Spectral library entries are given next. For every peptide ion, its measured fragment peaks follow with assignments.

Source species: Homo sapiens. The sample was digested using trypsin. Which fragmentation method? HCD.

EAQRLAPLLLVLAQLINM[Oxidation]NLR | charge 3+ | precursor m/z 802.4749
120.08 : 222
129.10 : 380
136.08 : 208
171.11 : 55
175.12 : 253 "y1"
185.16 : 70 "int. LV-CO"
187.11 : 56
211.14 : 74 "int. PL"
213.16 : 135 "int. LV"
215.14 : 90
230.15 : 163
233.13 : 69
261.12 : 194
313.19 : 155 "int. LAQ"
374.21 : 65
402.25 : 154 "y3"
440.26 : 62 "b8(2+)"
461.28 : 64
482.80 : 64
496.80 : 852 "b9(2+)"
500.27 : 70
517.82 : 58
532.29 : 63
539.85 : 55
544.33 : 54 "b10-H2O(2+)"
547.28 : 88
553.34 : 999 "b10(2+)"
567.35 : 64
599.33 : 312 "y5-CH4SO"
601.33 : 73 "y10(2+)"
602.87 : 658 "b11(2+)"
659.41 : 166 "b12(2+)"
659.92 : 149
663.32 : 511 "y5"
669.37 : 206 "b6"
688.36 : 479
712.41 : 479 "y6-CH4SO"
765.47 : 55
775.40 : 195
776.40 : 772 "y6"
815.51 : 78 "b15(2+)"
825.49 : 215 "y7-CH4SO"
826.50 : 67
874.46 : 170
879.51 : 398 "b8"
889.49 : 349 "y7"
953.55 : 273 "y8-CH4SO"
992.59 : 905 "b9"
1002.52 : 204
1007.57 : 54
1017.56 : 389 "y8"
1024.58 : 287
1025.57 : 114
1071.56 : 70 "y9-NH3"
1088.59 : 411 "y9"
1105.67 : 494 "b10"
1115.61 : 80
1116.60 : 76
1201.66 : 130 "y10"
1202.68 : 140
1204.75 : 365 "b11"
1317.85 : 57
1375.70 : 364
1388.86 : 72 "b13"
Certainty: 99%

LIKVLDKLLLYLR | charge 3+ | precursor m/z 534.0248
101.07 : 33
102.06 : 55
110.07 : 62
116.07 : 35
120.08 : 240
129.10 : 999
133.09 : 62
136.08 : 143 "immonium Y"
141.10 : 35
143.12 : 39
149.05 : 61
158.09 : 51 "y1-NH3"
167.06 : 79
175.12 : 254 "y1"
178.05 : 93
183.11 : 35
183.15 : 77
185.17 : 71
197.17 : 70
199.11 : 34
199.18 : 491 "a2"
200.14 : 101
201.12 : 120
210.02 : 51
221.09 : 50
225.04 : 45
226.12 : 67
227.18 : 114 "b2"
228.17 : 42 "int. KV"
239.10 : 105
240.10 : 34
244.13 : 56 "int. DK"
249.16 : 68 "int. LY-CO"
271.18 : 62 "y2-NH3"
277.15 : 51 "int. LY"
288.20 : 114 "y2"
299.06 : 184
339.20 : 32
341.26 : 46 "int. IKV"
357.21 : 48 "int. LDK"
359.03 : 42
400.20 : 41
415.04 : 44
434.24 : 41 "y3-NH3"
451.27 : 203 "y3"
452.28 : 86
454.34 : 56 "b4"
456.28 : 46 "int. KVLD"
470.30 : 53 "int. LDKL"
488.28 : 32
551.36 : 36
564.35 : 357 "y4"
569.37 : 39
584.38 : 55
677.44 : 402 "y5"
682.45 : 42 "b6"
687.45 : 43 "y11(2+)"
687.95 : 67 "y11(2+) iso1"
697.46 : 41
790.52 : 203 "y6"
918.61 : 101 "y7"
1033.64 : 91 "y8"
1146.72 : 107 "y9"
1245.79 : 32 "y10"
Certainty: 99%

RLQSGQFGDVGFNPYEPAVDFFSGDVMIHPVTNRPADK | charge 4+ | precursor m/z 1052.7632
120.08 : 237 "immonium F"
169.10 : 88 "int. PA"
177.10 : 53 "int. FG-CO"
205.10 : 53 "int. FG"
233.13 : 208 "int. PY-CO"
261.12 : 193 "int. PY"
262.12 : 70 "int. FN"
319.14 : 73 "int. GFN"
383.19 : 71 "int. PAVD"
390.16 : 446 "int. PYE"
391.16 : 53
398.25 : 52 "b3"
495.24 : 60 "b9(2+)"
504.21 : 95 "int. NPYE"
567.80 : 46 "y10(2+)"
573.29 : 96 "b11(2+)"
646.82 : 56 "b12(2+)"
670.36 : 165 "b6"
703.84 : 68 "b13(2+)"
739.90 : 49
752.37 : 75 "b14(2+)"
801.42 : 59 "y7"
805.07 : 141 "y22(3+)"
817.43 : 103 "b7"
825.40 : 103 "b15-NH3(2+)"
825.89 : 77
868.94 : 77 "y16(2+)"
874.45 : 50 "b8"
889.91 : 56 "b16-NH3(2+)"
898.92 : 51
934.79 : 109 "y25(3+)"
936.41 : 64
942.47 : 127 "y17(2+)"
989.48 : 390 "b9"
997.54 : 404 "y9"
1016.01 : 132 "y18(2+)"
1048.50 : 61 "parent-NH3(4+)"
1073.52 : 296 "y19(2+)"
1088.54 : 245 "b10"
1123.06 : 107 "y20(2+)"
1134.05 : 105
1134.58 : 281 "y10"
1135.03 : 73
1143.55 : 54
1145.57 : 275 "b11"
1158.57 : 50 "y21(2+)"
1198.11 : 65 "y22-H2O(2+)"
1199.08 : 81
1207.10 : 999 "y22(2+)"
1262.61 : 80 "y23-H2O(2+)"
1264.63 : 66 "a12"
1271.63 : 140 "y23(2+)"
1272.12 : 238
1292.64 : 254 "b12"
1353.15 : 58 "y24(2+)"
1378.68 : 99 "a13"
1389.64 : 55 "b13-NH3"
1393.18 : 44 "y25-NH3(2+)"
1401.68 : 273 "y25(2+)"
1406.68 : 451 "b13"
1416.66 : 97
1459.71 : 44
1477.79 : 68 "y13"
1795.82 : 63 "b16"
Certainty: 99%